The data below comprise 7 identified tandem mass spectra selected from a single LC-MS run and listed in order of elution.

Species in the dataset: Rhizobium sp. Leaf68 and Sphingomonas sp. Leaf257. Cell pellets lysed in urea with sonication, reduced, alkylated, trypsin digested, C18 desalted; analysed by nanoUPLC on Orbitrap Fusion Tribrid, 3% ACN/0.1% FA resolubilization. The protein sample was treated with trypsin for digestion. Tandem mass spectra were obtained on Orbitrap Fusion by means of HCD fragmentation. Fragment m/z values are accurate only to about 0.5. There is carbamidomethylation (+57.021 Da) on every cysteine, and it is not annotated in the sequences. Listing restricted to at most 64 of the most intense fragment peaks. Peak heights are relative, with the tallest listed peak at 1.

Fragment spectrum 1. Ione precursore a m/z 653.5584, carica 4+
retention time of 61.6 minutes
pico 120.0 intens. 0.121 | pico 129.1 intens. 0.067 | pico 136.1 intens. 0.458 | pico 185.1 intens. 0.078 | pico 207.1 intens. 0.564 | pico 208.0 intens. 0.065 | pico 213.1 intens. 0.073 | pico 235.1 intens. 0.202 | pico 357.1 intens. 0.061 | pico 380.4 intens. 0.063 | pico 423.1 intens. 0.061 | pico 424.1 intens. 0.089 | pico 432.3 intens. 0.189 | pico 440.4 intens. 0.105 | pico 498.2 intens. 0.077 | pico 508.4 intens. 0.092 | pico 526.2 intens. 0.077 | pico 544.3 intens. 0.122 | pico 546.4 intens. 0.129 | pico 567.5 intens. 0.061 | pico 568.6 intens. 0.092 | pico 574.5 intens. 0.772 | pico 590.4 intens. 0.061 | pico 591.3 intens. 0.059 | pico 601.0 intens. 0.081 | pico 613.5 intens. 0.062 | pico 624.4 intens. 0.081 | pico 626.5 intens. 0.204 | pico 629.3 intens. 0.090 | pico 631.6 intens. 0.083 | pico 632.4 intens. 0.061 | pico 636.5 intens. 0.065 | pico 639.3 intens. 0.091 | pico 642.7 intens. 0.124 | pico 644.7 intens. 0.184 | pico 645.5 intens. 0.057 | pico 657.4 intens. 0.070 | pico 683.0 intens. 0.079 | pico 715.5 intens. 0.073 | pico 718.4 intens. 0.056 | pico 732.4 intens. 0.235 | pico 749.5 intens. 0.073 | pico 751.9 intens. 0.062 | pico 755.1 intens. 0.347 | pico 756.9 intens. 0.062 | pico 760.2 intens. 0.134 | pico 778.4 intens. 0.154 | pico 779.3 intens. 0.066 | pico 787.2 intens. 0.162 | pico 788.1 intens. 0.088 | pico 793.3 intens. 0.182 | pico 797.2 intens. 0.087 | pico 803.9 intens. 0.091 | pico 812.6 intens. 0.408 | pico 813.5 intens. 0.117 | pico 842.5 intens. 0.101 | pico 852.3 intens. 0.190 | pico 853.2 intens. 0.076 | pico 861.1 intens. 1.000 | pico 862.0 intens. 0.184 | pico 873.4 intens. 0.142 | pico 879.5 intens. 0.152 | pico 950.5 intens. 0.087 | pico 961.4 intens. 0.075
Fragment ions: y4 at 546.4, y6 at 732.4, y7 at 879.5, y7++ at 440.4, y8 at 950.5, y11++ at 626.5, y12++ at 683.0, y14++ at 755.1, y15++ at 812.6, y16++ at 861.1, y16+++ at 574.5, y22+++ at 793.3, b2 at 235.1, b7 at 778.4, b12++ at 624.4, y1-H2O at 129.1, y5-H2O at 657.4, b8-H2O at 873.4, a2 at 207.1, Imm-F at 120.0, Imm-Y at 136.1, b7 M+1 at 779.3
Interpretation: AYMTSHSIPDGSIATEAFGEQRDK
Estimated confidence: 99%
Intensity explained: 59%; Protein: OmpA family protein (N4G62_03365, A0ABU5LM94); Residues whose order the peaks leave open: A1-Y2, M3-S7, G11-S12, A14-E16, G19-E20, Q21-K24

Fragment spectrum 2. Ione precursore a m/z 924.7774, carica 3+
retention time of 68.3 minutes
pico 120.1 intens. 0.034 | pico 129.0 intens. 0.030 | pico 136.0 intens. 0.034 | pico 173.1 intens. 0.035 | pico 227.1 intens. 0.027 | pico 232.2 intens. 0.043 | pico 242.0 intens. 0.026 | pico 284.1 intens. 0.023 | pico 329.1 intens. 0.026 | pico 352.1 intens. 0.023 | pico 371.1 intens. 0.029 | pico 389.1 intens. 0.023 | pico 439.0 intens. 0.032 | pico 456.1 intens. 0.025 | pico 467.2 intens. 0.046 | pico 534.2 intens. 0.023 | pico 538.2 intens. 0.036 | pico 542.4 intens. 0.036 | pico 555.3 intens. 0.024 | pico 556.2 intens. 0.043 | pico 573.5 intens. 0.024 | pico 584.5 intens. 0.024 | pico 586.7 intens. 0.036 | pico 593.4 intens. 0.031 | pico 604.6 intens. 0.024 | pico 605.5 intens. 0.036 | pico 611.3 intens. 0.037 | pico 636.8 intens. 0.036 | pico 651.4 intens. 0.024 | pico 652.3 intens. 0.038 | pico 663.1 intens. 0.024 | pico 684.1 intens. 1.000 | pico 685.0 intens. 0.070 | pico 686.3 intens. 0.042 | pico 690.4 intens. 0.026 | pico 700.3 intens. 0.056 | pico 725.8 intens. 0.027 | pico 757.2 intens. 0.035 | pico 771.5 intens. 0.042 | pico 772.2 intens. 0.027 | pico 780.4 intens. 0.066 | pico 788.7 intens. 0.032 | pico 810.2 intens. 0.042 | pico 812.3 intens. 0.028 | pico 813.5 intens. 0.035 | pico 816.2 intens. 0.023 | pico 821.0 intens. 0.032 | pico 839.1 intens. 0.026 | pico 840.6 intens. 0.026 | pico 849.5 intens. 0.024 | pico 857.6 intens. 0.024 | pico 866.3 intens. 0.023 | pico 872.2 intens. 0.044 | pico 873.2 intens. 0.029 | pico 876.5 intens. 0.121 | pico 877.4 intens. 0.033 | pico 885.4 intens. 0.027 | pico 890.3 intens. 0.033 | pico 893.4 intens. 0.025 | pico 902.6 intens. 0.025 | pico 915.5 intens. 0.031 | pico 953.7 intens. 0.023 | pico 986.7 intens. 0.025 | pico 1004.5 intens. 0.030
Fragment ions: y3 at 389.1, y5 at 651.4, y8 at 876.5, y9 at 1004.5, y15++ at 780.4, b4 at 329.1, a2 at 173.1, Imm-F at 120.1, Imm-Y at 136.0, y8 M+1 at 877.4
Interpretation: SLGAKFEEM[Oxidation]GFPEGSNAQPGAYVIEK
Estimated confidence: 90%
Intensity explained: 14%; Residues whose order the peaks leave open: S1-A4, K5-F11, P12-A17, P19-A21, Y22-V23, I24-K26

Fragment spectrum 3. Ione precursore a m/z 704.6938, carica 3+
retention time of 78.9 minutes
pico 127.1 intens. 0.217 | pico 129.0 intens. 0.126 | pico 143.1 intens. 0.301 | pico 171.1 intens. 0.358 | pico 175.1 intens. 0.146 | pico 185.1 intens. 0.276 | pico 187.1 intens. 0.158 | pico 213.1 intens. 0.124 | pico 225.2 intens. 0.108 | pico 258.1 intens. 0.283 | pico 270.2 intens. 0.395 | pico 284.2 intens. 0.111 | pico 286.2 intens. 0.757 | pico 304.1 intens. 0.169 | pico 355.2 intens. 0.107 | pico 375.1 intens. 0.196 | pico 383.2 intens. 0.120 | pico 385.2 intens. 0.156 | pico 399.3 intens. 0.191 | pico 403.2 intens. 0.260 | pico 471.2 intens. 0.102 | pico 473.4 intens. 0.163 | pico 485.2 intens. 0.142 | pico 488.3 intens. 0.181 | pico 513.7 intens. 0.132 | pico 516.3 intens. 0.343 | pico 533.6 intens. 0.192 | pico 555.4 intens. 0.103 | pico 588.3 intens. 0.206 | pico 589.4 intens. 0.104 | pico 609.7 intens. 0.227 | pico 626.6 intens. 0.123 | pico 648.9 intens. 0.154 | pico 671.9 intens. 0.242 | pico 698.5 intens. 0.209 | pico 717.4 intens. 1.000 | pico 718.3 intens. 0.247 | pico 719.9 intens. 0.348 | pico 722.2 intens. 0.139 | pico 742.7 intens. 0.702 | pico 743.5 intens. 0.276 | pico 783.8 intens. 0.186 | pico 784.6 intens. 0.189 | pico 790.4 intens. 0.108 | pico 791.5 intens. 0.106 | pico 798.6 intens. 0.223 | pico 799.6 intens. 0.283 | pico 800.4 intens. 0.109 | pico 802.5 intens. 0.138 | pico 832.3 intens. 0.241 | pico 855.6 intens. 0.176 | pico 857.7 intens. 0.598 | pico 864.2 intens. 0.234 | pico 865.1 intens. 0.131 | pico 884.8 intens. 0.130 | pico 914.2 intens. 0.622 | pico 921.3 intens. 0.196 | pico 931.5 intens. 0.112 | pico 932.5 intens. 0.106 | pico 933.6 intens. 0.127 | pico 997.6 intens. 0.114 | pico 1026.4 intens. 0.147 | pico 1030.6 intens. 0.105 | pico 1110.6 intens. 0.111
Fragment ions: y1 at 175.1, y6 at 717.4, y7 at 832.3, y8++ at 485.2, y9 at 1026.4, y9++ at 513.7, y13++ at 719.9, y14++ at 783.8, y15++ at 857.7, y16++ at 914.2, y17+++ at 671.9, b2 at 286.2, b3 at 399.3, b12++ at 698.5, y4-H2O at 471.2, a2 at 258.1, y6 M+1 at 718.3
Interpretation: VWIFKGEILGHDPMAQDR
Estimated confidence: 99%
Intensity explained: 39%; Protein: 30S ribosomal protein S3 (rpsC, A0ABU5LVW4); Residues whose order the peaks leave open: G6-L9, P13-D17

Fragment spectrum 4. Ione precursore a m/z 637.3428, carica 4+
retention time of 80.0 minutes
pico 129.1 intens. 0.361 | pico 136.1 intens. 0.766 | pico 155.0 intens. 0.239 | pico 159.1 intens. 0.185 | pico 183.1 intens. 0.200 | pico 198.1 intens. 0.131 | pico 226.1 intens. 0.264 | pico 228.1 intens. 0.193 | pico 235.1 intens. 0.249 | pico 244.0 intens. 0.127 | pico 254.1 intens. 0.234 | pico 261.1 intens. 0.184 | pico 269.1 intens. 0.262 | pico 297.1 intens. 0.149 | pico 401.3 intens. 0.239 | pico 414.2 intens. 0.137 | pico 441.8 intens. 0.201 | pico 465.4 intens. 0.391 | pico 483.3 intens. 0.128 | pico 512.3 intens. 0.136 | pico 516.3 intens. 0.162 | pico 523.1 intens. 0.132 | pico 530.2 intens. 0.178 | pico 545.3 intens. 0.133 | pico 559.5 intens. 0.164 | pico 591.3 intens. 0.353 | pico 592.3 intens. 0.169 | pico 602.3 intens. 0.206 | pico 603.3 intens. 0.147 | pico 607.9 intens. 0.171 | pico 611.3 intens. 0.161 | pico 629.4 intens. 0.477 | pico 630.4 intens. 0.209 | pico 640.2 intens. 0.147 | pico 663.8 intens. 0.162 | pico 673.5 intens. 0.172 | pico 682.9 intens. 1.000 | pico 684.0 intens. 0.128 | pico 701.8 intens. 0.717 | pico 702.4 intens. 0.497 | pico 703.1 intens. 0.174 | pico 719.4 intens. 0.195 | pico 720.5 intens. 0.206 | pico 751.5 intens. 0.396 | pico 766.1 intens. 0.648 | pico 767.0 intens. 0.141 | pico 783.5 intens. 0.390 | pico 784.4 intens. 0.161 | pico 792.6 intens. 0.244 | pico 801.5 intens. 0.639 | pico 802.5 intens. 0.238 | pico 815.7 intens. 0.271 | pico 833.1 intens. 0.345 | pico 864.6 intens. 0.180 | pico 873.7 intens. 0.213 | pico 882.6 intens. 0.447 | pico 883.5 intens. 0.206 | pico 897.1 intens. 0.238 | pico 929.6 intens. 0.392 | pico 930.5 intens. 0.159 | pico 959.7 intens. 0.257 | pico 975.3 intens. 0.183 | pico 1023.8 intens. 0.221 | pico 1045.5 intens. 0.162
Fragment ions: y2 at 261.1, y6 at 591.3, y8 at 801.5, y8++ at 401.3, y13++ at 673.5, y14++ at 701.8, y15++ at 751.5, y16++ at 833.1, y19++ at 959.7, b6 at 530.2, b7 at 629.4, b9 at 783.5, b10++ at 441.8, b11 at 1045.5, y1-H2O at 129.1, y5-H2O at 516.3, b3-NH3 at 226.1, y12++ or y18+++ at 607.9, b10-H2O or b18-H2O++ at 864.6, b18++ or y17-H2O++ at 873.7, b10 or y17++ at 882.6, Imm-Y at 136.1, y6 M+1 at 592.3, b7 M+1 at 630.4, y8 M+1 at 802.5
Interpretation: KGGTVSVPGVYVGMGDKLPIGAAMNK
Estimated confidence: 99%
Intensity explained: 46%; Protein: Glutathione-dependent formaldehyde dehydrogenase (HKX05_19815, A0A7Y7QYK4); Residues whose order the peaks leave open: K1-S6, P8-G9, M14-L18, P19-I20, G21-M24, N25-K26

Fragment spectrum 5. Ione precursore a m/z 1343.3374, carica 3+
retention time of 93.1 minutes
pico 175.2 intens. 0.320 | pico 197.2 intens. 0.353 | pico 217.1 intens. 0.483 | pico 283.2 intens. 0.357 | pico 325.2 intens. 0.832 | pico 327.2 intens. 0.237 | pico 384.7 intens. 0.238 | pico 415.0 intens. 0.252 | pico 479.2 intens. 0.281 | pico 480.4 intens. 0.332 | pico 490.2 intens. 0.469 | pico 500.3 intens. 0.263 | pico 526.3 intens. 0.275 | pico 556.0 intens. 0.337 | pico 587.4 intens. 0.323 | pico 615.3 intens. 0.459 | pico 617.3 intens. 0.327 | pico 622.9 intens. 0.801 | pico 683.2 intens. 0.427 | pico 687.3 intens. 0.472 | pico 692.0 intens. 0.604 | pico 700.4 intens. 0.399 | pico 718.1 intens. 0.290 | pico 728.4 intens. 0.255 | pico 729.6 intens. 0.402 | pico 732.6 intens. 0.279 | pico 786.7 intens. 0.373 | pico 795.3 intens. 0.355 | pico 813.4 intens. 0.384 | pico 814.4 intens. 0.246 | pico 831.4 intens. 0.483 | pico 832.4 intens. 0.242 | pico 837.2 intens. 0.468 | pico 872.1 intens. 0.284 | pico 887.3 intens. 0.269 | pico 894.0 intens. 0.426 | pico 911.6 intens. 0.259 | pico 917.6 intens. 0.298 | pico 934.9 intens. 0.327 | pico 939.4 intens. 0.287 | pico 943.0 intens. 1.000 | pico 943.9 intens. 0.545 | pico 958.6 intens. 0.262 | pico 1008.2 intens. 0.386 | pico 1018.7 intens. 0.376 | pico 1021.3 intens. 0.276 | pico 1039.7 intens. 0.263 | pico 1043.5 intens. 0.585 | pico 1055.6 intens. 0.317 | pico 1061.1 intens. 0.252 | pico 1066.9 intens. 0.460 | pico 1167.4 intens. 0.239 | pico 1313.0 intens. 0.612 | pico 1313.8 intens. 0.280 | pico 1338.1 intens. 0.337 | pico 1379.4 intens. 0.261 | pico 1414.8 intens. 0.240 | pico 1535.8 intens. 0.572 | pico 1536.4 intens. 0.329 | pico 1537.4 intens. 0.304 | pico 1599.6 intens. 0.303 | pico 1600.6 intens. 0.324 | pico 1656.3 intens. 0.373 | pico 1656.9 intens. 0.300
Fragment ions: y1 at 175.2, y10++ at 587.4, y11++ at 622.9, y13++ at 729.6, y19++ at 1043.5, y25++ at 1313.0, y30++ at 1599.6, y30+++ at 1066.9, y31++ at 1656.3, b7 at 718.1, b8 at 831.4, b20++ at 1008.2, b5-H2O at 500.3, b9++ or y8++ at 480.4, y27+++ or y17++ at 943.0, b8 M+1 at 832.4
Interpretation: TSDDVEALKNEAMPQGGTVAEVLTNNVATIGENQSLRR
Estimated confidence: 90%
Intensity explained: 30%; Protein: Elongation factor Ts (tsf, A0A7Y7QWZ3); Residues whose order the peaks leave open: T1-A7, K9-M13, P14-V19, E21-N25, N26-V27, T29-R37

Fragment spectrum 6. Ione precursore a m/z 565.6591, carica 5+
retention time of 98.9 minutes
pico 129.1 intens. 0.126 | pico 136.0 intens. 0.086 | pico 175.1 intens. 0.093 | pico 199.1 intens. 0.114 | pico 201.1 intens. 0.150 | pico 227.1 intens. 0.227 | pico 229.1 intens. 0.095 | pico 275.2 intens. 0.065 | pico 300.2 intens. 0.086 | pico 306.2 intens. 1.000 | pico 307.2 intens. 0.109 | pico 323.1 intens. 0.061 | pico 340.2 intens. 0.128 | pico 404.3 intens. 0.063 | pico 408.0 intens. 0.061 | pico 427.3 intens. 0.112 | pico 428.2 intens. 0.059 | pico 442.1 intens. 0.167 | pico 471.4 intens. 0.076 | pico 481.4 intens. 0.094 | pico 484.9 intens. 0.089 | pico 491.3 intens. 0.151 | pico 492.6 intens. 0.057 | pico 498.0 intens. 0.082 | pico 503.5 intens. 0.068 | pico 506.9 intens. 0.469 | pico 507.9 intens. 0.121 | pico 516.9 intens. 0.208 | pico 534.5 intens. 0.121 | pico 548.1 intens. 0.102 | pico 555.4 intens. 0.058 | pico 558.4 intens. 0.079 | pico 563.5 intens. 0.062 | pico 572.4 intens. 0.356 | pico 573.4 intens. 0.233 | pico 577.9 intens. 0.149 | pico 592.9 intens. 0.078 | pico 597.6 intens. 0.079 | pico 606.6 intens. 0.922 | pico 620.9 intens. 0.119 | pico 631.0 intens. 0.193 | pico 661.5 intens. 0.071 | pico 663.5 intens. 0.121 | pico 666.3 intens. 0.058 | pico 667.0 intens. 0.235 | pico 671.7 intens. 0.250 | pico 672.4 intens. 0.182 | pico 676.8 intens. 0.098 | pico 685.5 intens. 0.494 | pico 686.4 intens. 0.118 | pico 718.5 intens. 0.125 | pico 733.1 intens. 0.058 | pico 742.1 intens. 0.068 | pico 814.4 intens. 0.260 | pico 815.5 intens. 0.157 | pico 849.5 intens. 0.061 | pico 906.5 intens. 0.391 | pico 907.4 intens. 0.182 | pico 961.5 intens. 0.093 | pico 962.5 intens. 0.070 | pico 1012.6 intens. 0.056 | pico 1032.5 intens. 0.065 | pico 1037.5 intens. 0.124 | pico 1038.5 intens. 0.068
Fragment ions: y1 at 175.1, y2 at 306.2, y6++ at 427.3, y7++ at 484.9, y9++ at 577.9, y10++ at 606.6, y11++ at 671.7, y15++ at 906.5, b3 at 323.1, b8 at 1012.6, b8++ at 506.9, b9++ at 572.4, b10++ at 620.9, b11++ at 685.5, b12++ at 742.1, y3-NH3 at 404.3, b7++ or a4 at 442.1, y4 or y8++ at 534.5, Imm-Y at 136.0
Interpretation: ANHFFEHEMPELMGSVDRYLDMR
Estimated confidence: 99%
Intensity explained: 50%; Residues whose order the peaks leave open: A1-H3, F4-E8, S15-V16, R18-D21

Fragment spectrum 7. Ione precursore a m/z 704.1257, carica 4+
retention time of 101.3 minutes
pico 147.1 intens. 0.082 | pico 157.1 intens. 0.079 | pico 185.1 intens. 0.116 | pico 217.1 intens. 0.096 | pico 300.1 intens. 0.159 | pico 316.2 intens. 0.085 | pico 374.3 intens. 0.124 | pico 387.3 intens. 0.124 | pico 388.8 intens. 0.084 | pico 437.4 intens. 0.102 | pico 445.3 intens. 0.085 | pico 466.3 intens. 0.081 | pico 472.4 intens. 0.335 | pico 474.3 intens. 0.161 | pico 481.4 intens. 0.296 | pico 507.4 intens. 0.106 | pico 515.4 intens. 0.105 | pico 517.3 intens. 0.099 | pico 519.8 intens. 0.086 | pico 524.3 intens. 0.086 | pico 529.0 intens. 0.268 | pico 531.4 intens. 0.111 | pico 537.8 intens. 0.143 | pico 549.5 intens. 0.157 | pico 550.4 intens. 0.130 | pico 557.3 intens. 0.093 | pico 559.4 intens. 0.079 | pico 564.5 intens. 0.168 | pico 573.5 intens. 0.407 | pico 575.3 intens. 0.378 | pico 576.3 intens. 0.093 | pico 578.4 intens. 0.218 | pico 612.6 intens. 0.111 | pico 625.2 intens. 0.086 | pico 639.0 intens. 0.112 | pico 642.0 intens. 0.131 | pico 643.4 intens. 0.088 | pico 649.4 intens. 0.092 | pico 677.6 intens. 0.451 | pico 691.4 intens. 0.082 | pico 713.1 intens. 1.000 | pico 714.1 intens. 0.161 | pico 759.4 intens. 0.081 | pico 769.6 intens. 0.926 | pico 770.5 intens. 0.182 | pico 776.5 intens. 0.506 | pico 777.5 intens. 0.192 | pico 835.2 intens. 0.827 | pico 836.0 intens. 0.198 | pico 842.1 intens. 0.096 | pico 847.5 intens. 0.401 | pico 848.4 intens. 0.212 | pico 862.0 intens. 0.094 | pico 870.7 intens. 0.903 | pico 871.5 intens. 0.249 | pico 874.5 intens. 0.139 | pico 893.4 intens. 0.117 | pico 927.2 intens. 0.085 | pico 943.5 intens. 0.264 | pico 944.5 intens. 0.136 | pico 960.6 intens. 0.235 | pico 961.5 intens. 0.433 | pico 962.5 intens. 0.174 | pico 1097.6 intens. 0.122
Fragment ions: y1 at 147.1, y4 at 374.3, y5 at 445.3, y8 at 776.5, y8++ at 388.8, y9 at 847.5, y10 at 960.6, y11 at 1097.6, y11++ at 549.5, y14++ at 677.6, y15++ at 713.1, y16++ at 769.6, y17++ at 835.2, y18++ at 870.7, y19++ at 927.2, b4 at 474.3, b5 at 575.3, b7 at 759.4, b8 at 874.5, b9 at 961.5, b9++ at 481.4, b10++ at 537.8, b11++ at 573.5, b12++ at 639.0, y17+++ or b5-H2O at 557.3, b9-H2O or y10-NH3 at 943.5, b5 M+1 at 576.3, y8 M+1 at 777.5, y9 M+1 at 848.4, b9 M+1 at 962.5
Interpretation: GRFITPSDSLAMLAANAHLAPAYAGGLK
Estimated confidence: 99%
Intensity explained: 67%; Residues whose order the peaks leave open: G1-I4, P6-S7, A15-A17, P21-Y23, G25-L27